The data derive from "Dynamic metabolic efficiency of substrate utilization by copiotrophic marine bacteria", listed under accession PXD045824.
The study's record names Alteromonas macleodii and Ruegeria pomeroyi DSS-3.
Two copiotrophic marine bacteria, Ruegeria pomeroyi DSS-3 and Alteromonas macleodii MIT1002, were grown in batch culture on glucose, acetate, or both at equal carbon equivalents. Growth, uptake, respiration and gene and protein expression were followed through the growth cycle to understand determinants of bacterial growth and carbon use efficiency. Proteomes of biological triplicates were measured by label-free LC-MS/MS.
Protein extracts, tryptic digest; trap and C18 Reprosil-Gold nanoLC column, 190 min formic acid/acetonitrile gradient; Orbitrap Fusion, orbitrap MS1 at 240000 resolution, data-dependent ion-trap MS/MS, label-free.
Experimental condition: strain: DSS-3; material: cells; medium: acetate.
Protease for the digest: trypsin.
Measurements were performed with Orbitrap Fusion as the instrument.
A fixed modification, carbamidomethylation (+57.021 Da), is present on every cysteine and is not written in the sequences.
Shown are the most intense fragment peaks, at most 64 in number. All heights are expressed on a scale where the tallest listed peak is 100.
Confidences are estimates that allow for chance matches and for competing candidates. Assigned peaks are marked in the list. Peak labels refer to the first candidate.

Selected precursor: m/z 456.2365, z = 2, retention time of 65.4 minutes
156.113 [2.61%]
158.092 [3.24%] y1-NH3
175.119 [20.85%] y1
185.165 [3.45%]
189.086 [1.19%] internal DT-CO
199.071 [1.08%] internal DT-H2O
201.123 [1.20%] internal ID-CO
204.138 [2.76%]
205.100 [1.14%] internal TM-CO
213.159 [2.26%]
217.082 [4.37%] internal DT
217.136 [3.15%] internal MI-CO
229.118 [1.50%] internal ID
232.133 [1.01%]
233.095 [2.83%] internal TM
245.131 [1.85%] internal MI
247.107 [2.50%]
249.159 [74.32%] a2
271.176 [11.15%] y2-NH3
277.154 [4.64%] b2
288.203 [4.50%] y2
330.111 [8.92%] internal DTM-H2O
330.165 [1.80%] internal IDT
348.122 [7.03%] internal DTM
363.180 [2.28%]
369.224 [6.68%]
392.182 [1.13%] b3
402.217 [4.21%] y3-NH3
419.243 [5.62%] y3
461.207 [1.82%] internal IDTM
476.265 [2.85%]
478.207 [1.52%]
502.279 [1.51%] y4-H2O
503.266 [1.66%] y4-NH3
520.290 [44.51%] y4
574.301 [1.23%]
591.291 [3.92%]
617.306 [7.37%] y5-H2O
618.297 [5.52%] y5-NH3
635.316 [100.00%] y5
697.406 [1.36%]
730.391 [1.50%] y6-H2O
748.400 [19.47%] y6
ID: YIDTMIR
Confidence in the match: 99%
Mods: none; Chemical formula: C40H66N10O12S; Precursor error: +0.2 ppm; Intensity explained: 91%; Backbone bonds with an ion: 6 of 6; Protein: Acetyl-CoA acetyltransferase (phbA, Q5LXA8); Location: 138-144; Organism: Ruegeria pomeroyi; Observed mass: 910.458 Da